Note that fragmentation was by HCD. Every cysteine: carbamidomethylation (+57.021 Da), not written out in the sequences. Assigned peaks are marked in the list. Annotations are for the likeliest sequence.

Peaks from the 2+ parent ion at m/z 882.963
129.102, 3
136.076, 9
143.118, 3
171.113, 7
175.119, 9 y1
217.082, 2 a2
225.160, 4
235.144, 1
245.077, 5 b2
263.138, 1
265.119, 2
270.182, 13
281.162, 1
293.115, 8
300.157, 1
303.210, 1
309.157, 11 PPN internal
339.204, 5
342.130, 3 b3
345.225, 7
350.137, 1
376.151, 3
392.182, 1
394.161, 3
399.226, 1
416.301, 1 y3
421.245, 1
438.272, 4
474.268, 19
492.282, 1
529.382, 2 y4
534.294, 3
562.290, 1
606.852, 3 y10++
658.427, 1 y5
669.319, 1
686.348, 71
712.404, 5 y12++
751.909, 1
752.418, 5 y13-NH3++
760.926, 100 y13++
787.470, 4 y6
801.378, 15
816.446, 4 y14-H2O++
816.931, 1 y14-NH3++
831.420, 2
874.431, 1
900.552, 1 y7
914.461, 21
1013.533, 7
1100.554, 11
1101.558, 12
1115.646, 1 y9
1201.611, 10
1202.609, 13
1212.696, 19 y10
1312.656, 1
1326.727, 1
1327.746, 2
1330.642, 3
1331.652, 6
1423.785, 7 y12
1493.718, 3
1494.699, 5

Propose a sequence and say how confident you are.
1. DEPPNPTNIEEILKR [secure, 99%]

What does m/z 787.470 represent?
The ion observed at m/z 787.470 is y6. It represents the last 6 residues (EEILKR), charge 1+.

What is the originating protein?
Tropomodulin-4 (TMOD4, Q9NZQ9), residues 175 to 189.